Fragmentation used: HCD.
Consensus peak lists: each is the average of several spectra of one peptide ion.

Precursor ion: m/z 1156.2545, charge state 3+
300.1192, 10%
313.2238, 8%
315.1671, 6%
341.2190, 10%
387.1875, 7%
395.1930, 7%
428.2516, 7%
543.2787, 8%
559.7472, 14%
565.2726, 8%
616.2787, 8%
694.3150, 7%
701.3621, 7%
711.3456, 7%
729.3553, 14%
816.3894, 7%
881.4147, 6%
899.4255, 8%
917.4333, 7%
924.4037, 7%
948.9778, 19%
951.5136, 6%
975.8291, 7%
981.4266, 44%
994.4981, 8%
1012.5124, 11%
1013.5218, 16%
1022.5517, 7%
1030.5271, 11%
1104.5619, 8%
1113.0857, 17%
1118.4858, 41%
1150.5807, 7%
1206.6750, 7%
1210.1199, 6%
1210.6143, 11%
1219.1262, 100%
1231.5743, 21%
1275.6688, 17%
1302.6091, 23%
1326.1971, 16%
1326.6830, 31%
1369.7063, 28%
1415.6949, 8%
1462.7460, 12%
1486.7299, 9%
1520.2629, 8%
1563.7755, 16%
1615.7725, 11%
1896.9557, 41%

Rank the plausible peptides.
GVALSDWSTLPDSLKPALEAIALHGTEENFER (near certain)

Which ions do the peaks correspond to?
300.1192: internal PDS
313.2238: a4
341.2190: b4
387.1875: internal ALSD
428.2516: b5
543.2787: b6
559.7472: y9²⁺
565.2726: y4
694.3150: y5
701.3621: a7
711.3456: b7-H2O
729.3553: b7
816.3894: b8
899.4255: b9-H2O
917.4333: b9
924.4037: y7
948.9778: y17²⁺
981.4266: y8
1012.5124: b10-H2O
1030.5271: b10
1104.5619: y20-NH3²⁺
1113.0857: y20²⁺
1118.4858: y9
1150.5807: parent-NH3³⁺
1210.1199: y22-H2O²⁺
1210.6143: y22-NH3²⁺
1219.1262: y22²⁺
1231.5743: y10
1275.6688: y23²⁺
1302.6091: y11
1326.1971: y24²⁺
1326.6830: y24²⁺ isotope
1369.7063: y25²⁺
1415.6949: y12
1462.7460: y26²⁺
1486.7299: y13
1520.2629: y27²⁺
1563.7755: y28²⁺
1615.7725: y14
1896.9557: y17